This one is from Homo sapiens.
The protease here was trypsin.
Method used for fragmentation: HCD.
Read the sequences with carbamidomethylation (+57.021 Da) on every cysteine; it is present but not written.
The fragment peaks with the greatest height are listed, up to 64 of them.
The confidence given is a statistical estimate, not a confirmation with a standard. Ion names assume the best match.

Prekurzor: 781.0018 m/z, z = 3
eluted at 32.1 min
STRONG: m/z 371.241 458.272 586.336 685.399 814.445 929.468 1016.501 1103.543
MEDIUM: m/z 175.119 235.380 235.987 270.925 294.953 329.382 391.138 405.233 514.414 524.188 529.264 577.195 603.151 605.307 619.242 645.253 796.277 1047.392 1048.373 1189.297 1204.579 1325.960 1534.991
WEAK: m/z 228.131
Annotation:
1016.501	y9
586.336	y5
458.272	y4
685.399	y6
929.468	y8
814.445	y7
1103.543	y10
371.241	y3
1204.579	y11
1048.373	b11-NH3
577.195	b6
175.119	y1
Proposed peptide: MGSDGESDQASATSSDEVQSPVR selected as M+1
Certainty: high, 90%
Formula: C90H146N28O43S | Monoisotopic mass: 2338.9819 Da | Matched intensity: 70% | Cleavages seen: 11 of 22 | Neutral mass: 2339.984 Da (M+1 peak) | Order not shown by the fragments: M1-E6, S7-A12, P21-V22